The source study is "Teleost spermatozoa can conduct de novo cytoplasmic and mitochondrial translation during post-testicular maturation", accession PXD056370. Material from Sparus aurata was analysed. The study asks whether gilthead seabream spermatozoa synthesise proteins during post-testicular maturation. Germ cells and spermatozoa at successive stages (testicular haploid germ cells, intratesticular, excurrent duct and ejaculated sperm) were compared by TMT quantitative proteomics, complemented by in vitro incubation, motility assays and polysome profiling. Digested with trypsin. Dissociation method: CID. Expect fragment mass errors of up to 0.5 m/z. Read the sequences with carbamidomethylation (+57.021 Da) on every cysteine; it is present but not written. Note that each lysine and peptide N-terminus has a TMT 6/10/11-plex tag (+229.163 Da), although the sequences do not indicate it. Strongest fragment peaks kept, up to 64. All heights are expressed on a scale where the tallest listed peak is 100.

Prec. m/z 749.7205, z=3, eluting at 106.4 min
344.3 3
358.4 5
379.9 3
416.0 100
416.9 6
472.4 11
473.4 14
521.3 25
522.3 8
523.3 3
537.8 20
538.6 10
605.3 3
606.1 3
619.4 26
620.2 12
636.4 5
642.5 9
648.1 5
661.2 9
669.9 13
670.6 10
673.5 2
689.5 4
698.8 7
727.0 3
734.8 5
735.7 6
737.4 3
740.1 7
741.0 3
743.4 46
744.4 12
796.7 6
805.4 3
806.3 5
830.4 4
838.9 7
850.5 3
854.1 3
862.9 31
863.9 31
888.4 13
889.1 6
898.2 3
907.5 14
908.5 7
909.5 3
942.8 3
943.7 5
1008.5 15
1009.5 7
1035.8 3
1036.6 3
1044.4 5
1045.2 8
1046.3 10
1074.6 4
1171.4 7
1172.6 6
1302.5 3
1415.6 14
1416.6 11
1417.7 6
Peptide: KGADIMYTGTIDCWR at M+2 (very high, 99%)
PTMs: only the fixed ones; Molecular formula: C93[13C]8H159N23[15N]2O28S2; Share of listed intensity explained: 61%; Bond coverage: 9 of 14; Observed mass: 2246.140 Da (M+2 peak); Residues whose order the peaks leave open: K1-A3, T10-I11, C13-R15
Ion assignments: 521.3 -> y3, 636.4 -> y4, 850.5 -> y6, 907.5 -> y7, 1008.5 -> y8, 1171.4 -> y9, 1302.5 -> y10, 1415.6 -> y11, 358.4 -> b3^2+, 416.0 -> b4^2+, 943.7 -> b5, 472.4 -> b5^2+, 1074.6 -> b6, 537.8 -> b6^2+, 619.4 -> b7^2+, 669.9 -> b8^2+, 805.4 -> b11^2+, 862.9 -> b12^2+, 661.2 -> b8-18^2+, 743.4 -> precursor-18^3+, 522.3 -> y3 isotope, 908.5 -> y7 isotope, 1009.5 -> y8 isotope, 1172.6 -> y9 isotope, 1416.6 -> y11 isotope